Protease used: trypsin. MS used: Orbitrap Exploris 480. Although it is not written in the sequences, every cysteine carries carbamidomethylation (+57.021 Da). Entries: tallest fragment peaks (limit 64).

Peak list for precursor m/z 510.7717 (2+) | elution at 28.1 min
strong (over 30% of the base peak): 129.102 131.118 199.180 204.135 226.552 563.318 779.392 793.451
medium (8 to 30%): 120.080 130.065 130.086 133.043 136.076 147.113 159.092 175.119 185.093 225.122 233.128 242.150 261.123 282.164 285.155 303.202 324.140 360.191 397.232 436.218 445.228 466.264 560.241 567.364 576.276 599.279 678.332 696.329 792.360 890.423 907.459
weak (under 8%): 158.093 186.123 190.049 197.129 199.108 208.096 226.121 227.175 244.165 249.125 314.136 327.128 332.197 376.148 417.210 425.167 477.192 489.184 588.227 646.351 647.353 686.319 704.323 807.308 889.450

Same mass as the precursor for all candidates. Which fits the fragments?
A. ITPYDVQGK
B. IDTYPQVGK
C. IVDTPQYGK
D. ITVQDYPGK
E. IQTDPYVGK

Which one? E, IQTDPYVGK.

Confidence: almost certain
Fragment matches: 147.113 y1+; 204.135 y2+; 303.202 y3+; 466.264 y4+; 563.318 y5+; 282.164 y5++; 779.392 y7+; 907.459 y8+; 242.150 b2+; 129.102 y1-H2O+; 130.086 y1-NH3+; 186.123 y2-H2O+; 889.450 y8-H2O+; 890.423 y8-NH3+; 445.228 y8-H2O++; 225.122 b2-NH3+; 314.136 int. TDP; 360.191 int. PYV; 376.148 int. DPY; 136.076 imm(Y)